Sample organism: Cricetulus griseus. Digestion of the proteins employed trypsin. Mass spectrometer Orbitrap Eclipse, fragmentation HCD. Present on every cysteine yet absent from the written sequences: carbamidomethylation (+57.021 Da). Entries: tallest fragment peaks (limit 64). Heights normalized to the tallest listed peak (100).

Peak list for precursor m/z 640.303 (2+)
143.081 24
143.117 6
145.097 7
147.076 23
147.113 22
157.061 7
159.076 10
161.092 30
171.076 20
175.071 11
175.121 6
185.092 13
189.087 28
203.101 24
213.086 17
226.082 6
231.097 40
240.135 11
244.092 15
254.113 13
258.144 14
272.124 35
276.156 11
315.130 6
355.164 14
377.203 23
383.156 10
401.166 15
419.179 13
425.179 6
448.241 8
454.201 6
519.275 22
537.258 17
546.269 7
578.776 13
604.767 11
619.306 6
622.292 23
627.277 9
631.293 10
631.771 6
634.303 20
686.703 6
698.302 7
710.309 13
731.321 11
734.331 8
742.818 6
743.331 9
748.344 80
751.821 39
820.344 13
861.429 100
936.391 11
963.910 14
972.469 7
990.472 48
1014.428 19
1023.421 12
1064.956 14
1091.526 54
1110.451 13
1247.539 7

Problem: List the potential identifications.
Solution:
1. STTELNDAATEK, probability 0.99

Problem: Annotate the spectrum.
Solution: 143.081 internal AA | 147.113 y1 | 161.092 a2 | 171.076 b2-18 | 185.092 internal TT-18 | 189.087 b2 | 203.101 internal TT | 213.086 internal TE-18 | 231.097 internal TE | 258.144 y2-18 | 272.124 b3-18 | 276.156 y2 | 377.203 y3 | 401.166 b4-18 | 419.179 b4 | 448.241 y4 | 519.275 y5 | 537.258 y10-18^2+ | 546.269 y10^2+ | 631.293 prec-18^2+ | 634.303 y6 | 731.321 y7-17 | 748.344 y7 | 861.429 y8 | 972.469 y9-18 | 990.472 y9 | 1091.526 y10
Probable second peptide in the scan: SSSAVTTSEAHPSAHSSSDDSDLER [z=4] - 175.071 b2 | 175.121 y1 | 619.306 y5 | 734.331 y6 | 936.391 y8 | 1023.421 y9 | 1110.451 y10